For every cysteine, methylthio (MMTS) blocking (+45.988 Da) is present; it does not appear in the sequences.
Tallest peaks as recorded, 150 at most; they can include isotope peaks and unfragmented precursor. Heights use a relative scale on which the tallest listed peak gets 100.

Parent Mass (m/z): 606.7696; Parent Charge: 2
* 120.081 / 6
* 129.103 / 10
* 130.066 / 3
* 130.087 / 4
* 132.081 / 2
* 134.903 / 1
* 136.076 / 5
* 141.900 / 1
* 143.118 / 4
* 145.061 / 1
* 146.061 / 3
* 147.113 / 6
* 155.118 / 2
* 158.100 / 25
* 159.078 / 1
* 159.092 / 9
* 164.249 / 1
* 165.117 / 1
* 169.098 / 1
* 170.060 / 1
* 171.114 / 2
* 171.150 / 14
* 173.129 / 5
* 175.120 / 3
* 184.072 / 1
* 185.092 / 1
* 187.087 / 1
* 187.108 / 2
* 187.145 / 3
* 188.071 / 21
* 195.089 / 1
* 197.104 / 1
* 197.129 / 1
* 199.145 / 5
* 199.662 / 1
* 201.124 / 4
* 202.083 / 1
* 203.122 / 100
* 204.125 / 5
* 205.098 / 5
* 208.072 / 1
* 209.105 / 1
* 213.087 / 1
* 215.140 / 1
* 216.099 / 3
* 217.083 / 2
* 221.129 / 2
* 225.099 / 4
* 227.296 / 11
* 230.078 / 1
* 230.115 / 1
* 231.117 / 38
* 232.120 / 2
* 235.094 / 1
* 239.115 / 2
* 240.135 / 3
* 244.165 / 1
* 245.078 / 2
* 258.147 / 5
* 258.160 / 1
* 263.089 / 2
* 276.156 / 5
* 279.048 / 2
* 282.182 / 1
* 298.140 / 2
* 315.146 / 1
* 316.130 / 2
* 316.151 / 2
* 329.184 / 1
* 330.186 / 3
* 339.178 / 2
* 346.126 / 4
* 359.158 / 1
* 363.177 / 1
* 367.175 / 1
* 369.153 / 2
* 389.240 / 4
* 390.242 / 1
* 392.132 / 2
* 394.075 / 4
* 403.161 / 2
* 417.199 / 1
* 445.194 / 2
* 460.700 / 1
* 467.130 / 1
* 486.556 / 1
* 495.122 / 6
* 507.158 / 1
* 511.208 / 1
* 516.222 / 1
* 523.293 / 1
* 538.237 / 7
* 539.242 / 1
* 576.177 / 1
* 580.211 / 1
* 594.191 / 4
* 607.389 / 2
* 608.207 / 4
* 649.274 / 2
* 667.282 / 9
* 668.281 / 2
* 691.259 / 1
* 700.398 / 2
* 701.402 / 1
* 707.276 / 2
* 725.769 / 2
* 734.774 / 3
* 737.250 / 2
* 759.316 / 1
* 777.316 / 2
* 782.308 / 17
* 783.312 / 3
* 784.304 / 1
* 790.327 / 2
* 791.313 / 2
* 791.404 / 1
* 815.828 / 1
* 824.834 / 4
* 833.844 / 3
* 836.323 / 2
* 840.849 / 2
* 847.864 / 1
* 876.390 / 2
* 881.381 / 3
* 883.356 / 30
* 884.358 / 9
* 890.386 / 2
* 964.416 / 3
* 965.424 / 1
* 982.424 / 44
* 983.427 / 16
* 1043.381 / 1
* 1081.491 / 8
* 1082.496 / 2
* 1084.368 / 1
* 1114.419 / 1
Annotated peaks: 129.103 -> y1-H2O, 130.087 -> y1-NH3, 147.113 -> y1, 171.150 -> internal-VV-CO, 173.129 -> internal-VT-CO, 199.145 -> internal-VV, 201.124 -> internal-VT, 203.122 -> a2, 204.125 -> a2 iso1, 217.083 -> internal-TD, 231.117 -> b2, 232.120 -> b2 iso1, 235.094 -> internal-CL-CO, 245.078 -> internal-DE, 258.147 -> y2-H2O, 263.089 -> internal-CL, 276.156 -> y2, 279.048 -> internal-EC, 298.140 -> internal-VTD-H2O, 316.151 -> internal-VTD, 330.186 -> b3, 346.126 -> internal-TDE, 389.240 -> y3, 390.242 -> y3 iso1, 392.132 -> internal-ECL, 394.075 -> internal-DEC, 445.194 -> internal-VTDE, 495.122 -> internal-TDEC, 507.158 -> internal-DECL, 538.237 -> y4, 539.242 -> y4 iso1, 649.274 -> y5-H2O, 667.282 -> y5, 668.281 -> y5 iso1, 782.308 -> y6, 783.312 -> y6 iso1, 883.356 -> y7, 884.358 -> y7 iso1, 964.416 -> y8-H2O, 965.424 -> y8-H2O iso1, 982.424 -> y8, 983.427 -> y8 iso1, 1081.491 -> y9, 1082.496 -> y9 iso1
Suggested sequence: MVVTDECLEK
Match confidence: near certain
Elemental formula: C49H85N11O18S3
Theoretical neutral mass: 1211.5236 Da
Error: +0.8 ppm
Share of listed intensity explained: 64%
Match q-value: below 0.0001
From protein: GRR1-like protein 1 (GRH1, Q9ZR12)
Residues: 111-120
Measured neutral mass: 1211.525 Da
Order not shown by the fragments: none

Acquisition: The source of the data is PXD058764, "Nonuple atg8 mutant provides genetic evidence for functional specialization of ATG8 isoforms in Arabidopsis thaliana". Organism of origin: Arabidopsis thaliana. Enzyme used for proteolysis: trypsin. The fragmentation method was HCD, and the measurements were made on Orbitrap Exploris 480.